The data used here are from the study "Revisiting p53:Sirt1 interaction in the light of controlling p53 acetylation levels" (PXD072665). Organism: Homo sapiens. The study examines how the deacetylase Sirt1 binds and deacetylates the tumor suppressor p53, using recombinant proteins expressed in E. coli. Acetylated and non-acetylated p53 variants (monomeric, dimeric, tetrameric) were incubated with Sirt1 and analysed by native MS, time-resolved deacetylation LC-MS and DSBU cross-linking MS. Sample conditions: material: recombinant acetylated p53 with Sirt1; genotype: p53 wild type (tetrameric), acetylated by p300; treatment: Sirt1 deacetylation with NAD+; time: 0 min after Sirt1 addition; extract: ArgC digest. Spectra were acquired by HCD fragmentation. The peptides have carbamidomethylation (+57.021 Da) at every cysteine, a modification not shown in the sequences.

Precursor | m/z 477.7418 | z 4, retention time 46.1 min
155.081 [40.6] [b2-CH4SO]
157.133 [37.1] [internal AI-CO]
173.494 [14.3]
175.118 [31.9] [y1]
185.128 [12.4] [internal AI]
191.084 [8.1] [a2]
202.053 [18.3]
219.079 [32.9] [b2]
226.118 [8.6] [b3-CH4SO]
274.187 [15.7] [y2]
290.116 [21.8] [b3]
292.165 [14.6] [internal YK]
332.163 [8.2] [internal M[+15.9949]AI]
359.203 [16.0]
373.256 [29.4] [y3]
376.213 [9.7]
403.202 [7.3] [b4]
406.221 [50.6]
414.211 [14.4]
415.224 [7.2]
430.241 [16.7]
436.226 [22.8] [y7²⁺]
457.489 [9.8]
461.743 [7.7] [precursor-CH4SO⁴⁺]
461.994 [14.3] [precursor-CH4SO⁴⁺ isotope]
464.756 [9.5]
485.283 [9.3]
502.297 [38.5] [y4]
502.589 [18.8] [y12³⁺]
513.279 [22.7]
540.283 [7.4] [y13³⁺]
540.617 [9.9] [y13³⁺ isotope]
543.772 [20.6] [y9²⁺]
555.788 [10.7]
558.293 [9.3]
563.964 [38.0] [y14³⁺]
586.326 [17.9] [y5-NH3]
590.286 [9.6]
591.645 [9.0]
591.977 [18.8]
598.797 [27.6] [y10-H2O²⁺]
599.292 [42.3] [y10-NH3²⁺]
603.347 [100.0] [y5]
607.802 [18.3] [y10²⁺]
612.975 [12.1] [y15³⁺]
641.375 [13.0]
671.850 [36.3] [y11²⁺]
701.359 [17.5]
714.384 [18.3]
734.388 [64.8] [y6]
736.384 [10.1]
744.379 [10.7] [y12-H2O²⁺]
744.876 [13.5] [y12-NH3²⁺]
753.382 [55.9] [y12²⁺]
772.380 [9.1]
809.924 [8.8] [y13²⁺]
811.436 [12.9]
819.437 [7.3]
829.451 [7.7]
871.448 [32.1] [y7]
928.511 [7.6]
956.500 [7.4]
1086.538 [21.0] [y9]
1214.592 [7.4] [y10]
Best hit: AM[+15.9949]AIYKQSQHMTEVVR [high]
Mods: oxidation on M2 | Molecular formula: C81H134N24O25S2 | Error: -0.7 ppm | Intensity explained: 71% | Bonds covered: 14 of 15 | From protein: Cellular tumor antigen p53 (TP53, P04637) | Position in protein: 159-174 | Protein's organism: Homo sapiens | Observed mass: 1906.938 Da